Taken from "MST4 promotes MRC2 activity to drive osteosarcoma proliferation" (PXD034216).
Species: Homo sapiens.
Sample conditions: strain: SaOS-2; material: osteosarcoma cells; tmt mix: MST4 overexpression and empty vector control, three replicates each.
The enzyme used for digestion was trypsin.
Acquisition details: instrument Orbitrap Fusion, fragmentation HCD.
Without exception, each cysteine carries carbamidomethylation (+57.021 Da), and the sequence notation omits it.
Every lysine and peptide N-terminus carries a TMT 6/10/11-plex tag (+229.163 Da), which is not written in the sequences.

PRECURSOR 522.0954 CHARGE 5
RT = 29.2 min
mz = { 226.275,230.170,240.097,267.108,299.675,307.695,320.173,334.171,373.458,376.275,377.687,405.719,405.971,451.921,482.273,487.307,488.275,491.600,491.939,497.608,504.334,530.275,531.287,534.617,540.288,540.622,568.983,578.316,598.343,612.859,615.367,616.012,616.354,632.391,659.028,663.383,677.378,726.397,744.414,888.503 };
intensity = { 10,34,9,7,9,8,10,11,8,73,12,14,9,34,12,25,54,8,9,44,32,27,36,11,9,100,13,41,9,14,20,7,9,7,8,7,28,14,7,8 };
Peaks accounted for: 376.28 = y1 +K; 504.33 = y2 +Q; 632.39 = y3 +Q; 530.28 = b3 +QGD; 334.17 = b4++ +H; 377.69 = b5++ +S; 612.86 = b7++ +LK; 677.38 = b8++ +E; 451.92 = b8+++; 497.61 = b9+++ +H; 540.62 = b10+++ +E; 578.32 = b11+++ +L; 616.01 = b12+++ +L; 659.03 = b13+++ +E; 487.31 = y2-NH3; 615.37 = y3-NH3; 267.11 = internal-EH; 230.17 = cleaved tag
ID: QGDHSLKEHELLEQQK (very high)
Modified residues: only the fixed ones
Molecular formula: C105[13C]12H191N28[15N]3O35
Mass error: -1.0 ppm
Cleavages seen: 12 of 15
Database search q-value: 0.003
From protein: Splicing factor 3B subunit 2 (SF3B2, Q13435)
Protein positions: 167-182
Precursor neutral mass: 2605.441 Da